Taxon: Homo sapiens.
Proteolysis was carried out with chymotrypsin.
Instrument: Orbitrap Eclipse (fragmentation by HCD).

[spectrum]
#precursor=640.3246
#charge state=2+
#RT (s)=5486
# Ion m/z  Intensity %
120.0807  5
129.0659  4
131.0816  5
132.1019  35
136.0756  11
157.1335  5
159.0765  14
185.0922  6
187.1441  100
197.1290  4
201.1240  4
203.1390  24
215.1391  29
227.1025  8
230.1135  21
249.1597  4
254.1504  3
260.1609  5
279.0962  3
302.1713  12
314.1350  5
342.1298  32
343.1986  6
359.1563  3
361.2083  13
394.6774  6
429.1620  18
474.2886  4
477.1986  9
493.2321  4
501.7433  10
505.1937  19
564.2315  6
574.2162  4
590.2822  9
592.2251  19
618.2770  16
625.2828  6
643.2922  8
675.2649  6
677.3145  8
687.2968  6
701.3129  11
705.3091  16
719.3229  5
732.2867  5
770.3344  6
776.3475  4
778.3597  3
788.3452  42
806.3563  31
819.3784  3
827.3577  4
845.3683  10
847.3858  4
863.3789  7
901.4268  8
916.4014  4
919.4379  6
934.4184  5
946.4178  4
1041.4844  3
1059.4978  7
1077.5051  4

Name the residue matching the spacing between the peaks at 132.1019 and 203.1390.
For a gap of 71.0371, the match is alanine (A), with residue mass 71.0371.

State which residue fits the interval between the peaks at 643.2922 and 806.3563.
The peaks are 163.0641 apart, matching tyrosine (Y) with residue mass 163.0633.

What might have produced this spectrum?
TISPEDYITGAL
Match confidence: 99%
Runners-up: none close

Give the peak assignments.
[(129.07, "GA internal"), (131.08, "TG-CO internal"), (132.10, "y1"), (136.08, "imm Y"), (159.08, "TG internal"), (185.09, "SP internal"), (187.14, "a2"), (197.13, "b2-H2O"), (201.12, "IS internal"), (203.14, "y2"), (215.14, "b2"), (227.10, "PE internal"), (230.11, "TGA internal"), (260.16, "y3"), (279.10, "DY internal"), (302.17, "b3"), (314.14, "SPE internal"), (342.13, "PED internal"), (343.20, "y4-H2O"), (361.21, "y4"), (429.16, "SPED internal"), (474.29, "y5"), (493.23, "DYIT internal"), (505.19, "PEDY internal"), (618.28, "PEDYI internal"), (625.28, "b6-H2O"), (643.29, "b6"), (719.32, "PEDYIT internal"), (778.36, "a7"), (788.35, "b7-H2O"), (806.36, "b7"), (901.43, "b8-H2O"), (919.44, "b8"), (1059.50, "b10-H2O"), (1077.51, "b10")]

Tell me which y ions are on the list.
y1, y2, y3, y4 and y5.

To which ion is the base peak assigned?
m/z: 187.1441 | Ion: a2 | Description: the first 2 residues (TI), charge 1+, minus CO

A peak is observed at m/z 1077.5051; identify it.
m/z 1077.5051 corresponds to b10, i.e. the first 10 residues (TISPEDYITG), charge 1+.

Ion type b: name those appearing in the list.
b2, b3, b6, b7, b8 and b10.